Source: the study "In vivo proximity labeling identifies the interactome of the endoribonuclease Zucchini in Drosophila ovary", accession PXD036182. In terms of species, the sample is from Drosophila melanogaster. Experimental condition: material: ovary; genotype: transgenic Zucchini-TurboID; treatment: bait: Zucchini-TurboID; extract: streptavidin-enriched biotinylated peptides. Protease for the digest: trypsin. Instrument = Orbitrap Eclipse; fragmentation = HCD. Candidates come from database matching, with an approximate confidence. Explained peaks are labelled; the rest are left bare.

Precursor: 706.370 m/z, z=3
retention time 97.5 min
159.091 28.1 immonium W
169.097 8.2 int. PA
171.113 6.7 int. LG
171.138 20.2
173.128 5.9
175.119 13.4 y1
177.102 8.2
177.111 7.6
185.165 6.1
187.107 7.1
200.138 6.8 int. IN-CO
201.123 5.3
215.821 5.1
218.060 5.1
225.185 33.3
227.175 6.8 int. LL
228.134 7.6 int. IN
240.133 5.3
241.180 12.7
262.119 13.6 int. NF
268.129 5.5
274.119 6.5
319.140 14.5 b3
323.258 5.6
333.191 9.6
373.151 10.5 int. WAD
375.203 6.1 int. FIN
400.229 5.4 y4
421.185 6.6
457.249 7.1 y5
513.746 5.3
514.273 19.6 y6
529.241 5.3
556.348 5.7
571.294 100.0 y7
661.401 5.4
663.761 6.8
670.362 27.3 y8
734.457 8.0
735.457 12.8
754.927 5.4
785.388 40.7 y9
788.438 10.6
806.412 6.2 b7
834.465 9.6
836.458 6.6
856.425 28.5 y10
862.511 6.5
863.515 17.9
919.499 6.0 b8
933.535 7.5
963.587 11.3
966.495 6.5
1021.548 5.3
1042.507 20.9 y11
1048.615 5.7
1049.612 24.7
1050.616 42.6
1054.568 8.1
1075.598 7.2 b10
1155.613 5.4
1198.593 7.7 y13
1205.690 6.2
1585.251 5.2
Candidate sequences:
#1 GNFFINLLGVWADVGGGGPAR	99%
PTMs: none
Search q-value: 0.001